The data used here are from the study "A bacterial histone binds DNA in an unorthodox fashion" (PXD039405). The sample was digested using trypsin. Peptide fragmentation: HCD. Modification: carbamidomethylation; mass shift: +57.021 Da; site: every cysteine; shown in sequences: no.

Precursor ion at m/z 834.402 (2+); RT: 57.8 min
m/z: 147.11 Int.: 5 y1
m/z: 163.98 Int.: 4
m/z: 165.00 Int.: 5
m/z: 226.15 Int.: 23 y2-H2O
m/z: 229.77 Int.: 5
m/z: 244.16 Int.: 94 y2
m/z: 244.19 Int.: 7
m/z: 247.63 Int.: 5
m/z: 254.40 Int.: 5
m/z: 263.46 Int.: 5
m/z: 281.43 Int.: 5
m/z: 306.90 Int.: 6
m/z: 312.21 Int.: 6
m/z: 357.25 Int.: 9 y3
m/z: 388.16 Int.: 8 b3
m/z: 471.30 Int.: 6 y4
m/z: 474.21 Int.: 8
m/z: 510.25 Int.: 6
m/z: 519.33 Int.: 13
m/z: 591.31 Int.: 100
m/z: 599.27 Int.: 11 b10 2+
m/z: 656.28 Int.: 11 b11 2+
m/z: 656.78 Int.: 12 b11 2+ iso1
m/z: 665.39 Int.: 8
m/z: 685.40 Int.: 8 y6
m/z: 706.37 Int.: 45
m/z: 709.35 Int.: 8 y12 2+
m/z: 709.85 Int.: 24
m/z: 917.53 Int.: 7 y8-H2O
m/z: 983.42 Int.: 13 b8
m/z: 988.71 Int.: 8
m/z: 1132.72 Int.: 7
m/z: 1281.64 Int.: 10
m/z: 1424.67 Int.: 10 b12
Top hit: YSHNACHLVDNLPK, almost certain
Modifications: only the fixed ones; Share of listed intensity explained: 44%; Bonds covered: 7 of 13; Order not fixed by the main ion series: Y1-S2, N4-L8, V9-D10